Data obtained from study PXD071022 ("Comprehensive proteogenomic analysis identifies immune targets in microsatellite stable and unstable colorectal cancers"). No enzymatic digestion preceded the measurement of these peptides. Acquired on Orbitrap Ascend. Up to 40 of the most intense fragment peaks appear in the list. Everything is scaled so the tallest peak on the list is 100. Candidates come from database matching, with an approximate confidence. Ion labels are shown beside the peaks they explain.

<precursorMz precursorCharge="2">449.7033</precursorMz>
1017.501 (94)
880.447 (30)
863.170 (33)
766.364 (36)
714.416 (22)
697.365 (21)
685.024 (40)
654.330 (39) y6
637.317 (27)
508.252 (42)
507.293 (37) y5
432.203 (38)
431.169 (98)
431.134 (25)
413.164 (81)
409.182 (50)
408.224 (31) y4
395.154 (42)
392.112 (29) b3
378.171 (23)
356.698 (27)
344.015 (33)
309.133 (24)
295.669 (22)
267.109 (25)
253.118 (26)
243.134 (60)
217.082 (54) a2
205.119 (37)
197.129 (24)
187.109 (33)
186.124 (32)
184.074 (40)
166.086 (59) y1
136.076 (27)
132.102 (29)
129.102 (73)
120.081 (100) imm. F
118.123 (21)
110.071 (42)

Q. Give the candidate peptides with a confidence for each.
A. DEM(ox)VGKGF
Estimated confidence: very strong

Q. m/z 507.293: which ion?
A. That peak, m/z 507.293, is y5: the last 5 residues (VGKGF), charge 1+.

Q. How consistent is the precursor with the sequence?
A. Calculation gives m/z 449.7024, hence an error of +2.0 ppm.

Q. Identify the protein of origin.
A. Protein XRP2 (RP2, O75695), residues 255 to 262.